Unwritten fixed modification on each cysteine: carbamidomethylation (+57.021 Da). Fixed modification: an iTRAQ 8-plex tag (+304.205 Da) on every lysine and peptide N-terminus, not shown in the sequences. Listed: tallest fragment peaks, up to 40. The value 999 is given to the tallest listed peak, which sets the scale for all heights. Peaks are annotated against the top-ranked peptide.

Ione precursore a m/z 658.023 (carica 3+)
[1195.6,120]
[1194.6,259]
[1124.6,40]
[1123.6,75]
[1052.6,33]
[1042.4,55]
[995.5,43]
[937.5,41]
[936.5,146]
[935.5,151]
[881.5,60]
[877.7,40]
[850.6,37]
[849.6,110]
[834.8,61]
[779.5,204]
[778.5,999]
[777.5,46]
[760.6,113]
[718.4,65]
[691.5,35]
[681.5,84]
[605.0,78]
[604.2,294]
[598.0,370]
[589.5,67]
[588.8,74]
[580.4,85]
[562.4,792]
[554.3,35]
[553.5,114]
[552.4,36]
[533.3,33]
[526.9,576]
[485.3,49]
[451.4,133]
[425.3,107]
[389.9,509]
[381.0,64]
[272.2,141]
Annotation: 451.4: y1 | 580.4: y2 | 681.5: y3 | 778.5: y4 | 389.9: y4 2+ | 849.6: y5 | 425.3: y5 2+ | 533.3: b2 | 718.4: b4 | 881.5: b5 | 995.5: b6 | 1052.6: b7 | 526.9: b7 2+ | 1123.6: b8 | 562.4: b8 2+ | 1194.6: b9 | 598.0: b9 2+ | 760.6: y4-H2O | 553.5: b8-H2O 2+ | 588.8: b9-H2O 2+ | 779.5: y4 M+1 | 850.6: y5 M+1 | 1124.6: b8 M+1 | 1195.6: b9 M+1
Potential peptides:
1. DINAYNGAAPTEK	very high
Mods: only the fixed ones; Monoisotopic mass: 1971.0523 Da; Share of listed intensity explained: 79%; Cleavages seen: 10 of 12; Measured neutral mass: 1971.047 Da

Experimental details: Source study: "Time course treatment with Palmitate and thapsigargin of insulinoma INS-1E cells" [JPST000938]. The sample derives from Rattus rattus. Recorded for this sample: material: INS-1E insulinoma cells; strain: INS-1E. Proteins were cut into peptides with trypsin. Instrument = LTQ Orbitrap Velos; fragmentation = CID. Expect fragment mass errors of up to 0.5 m/z.